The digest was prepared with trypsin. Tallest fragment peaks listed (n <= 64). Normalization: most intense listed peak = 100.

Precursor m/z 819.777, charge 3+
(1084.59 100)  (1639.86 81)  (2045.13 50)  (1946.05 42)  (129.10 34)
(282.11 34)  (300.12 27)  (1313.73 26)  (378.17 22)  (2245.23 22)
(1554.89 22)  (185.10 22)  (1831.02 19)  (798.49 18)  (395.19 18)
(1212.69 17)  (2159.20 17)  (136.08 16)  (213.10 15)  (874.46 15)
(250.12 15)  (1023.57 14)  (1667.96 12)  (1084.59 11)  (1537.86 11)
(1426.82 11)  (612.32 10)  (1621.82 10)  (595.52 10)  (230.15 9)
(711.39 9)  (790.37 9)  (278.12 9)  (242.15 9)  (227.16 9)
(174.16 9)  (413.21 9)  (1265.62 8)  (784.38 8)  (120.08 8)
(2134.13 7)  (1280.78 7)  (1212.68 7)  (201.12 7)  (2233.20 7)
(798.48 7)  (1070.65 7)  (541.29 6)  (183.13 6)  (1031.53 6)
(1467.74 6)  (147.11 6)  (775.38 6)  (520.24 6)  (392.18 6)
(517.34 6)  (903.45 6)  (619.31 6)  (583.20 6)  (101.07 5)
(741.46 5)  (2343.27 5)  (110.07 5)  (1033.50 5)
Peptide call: DPSLVDYIQITKPIYVAHTAGR
Reliability: 0.99
Calculated mass: 2456.3064 Da
Bonds covered: 15 of 21
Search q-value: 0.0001
Observed mass: 2456.309 Da
Assigned peaks:
541.29,y5
612.32,y6 +A
711.39,y7 +V
874.46,y8 +Y
1084.59,y10 +PI
1212.69,y11 +K
1313.73,y12 +T
1426.82,y13 +I
1554.89,y14 +Q
1667.96,y15 +I
1831.02,y16 +Y
1946.05,y17 +D
2045.13,y18 +V
2245.23,y20 +SL
300.12,b3 +DPS
413.21,b4 +L
790.37,b7 +VDY
903.45,b8 +I
1537.86,y14-NH3
282.11,b3-H2O
395.19,b4-H2O
378.17,int VDY
392.18,int DYI
520.24,int DYIQ
101.07,imm. Q
110.07,imm. H
136.08,imm. Y